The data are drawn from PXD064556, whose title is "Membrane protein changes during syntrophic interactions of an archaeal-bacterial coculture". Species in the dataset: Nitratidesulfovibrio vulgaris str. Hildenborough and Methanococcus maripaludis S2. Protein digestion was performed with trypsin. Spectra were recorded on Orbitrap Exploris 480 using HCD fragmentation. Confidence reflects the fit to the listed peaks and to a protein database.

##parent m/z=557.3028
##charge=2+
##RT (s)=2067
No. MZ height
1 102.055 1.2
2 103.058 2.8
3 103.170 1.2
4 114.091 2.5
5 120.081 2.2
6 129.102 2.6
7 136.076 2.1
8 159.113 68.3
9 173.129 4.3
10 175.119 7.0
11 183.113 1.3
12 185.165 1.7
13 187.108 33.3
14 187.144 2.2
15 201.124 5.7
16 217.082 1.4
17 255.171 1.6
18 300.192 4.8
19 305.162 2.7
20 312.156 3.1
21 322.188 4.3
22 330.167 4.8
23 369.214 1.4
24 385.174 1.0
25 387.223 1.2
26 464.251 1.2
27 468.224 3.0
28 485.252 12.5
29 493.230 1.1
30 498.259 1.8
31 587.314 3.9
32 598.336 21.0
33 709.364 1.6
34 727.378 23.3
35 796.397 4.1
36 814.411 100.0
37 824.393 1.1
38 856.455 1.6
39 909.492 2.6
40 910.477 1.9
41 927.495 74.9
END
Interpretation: SVISELYFR
Conf.: 99%
Also possible: none in contention
Modifications: none
Chemical formula: C52H80N12O15
Calculated mass: 1112.5866 Da
Explained intensity: 95%
Cleavages seen: 7 of 8
Measured neutral mass: 1112.591 Da
Assigned peaks:
814.411 y6
927.495 y7
159.113 a2
187.108 b2
727.378 y5
598.336 y4
485.252 y3
175.119 y1
201.124 internal-IS
330.167 internal-ISE
300.192 b3
173.129 internal-IS-CO
322.188 y2
796.397 y6-H2O
312.156 internal-ISE-H2O
468.224 y3-NH3
305.162 y2-NH3
909.492 y7-H2O
120.081 F immonium
136.076 Y immonium
910.477 y7-NH3
498.259 b5-H2O
709.364 y5-H2O
369.214 b4-H2O
217.082 internal-SE
183.113 internal-IS-H2O
387.223 b4
464.251 y7^2
102.055 E immonium
493.230 internal-SELY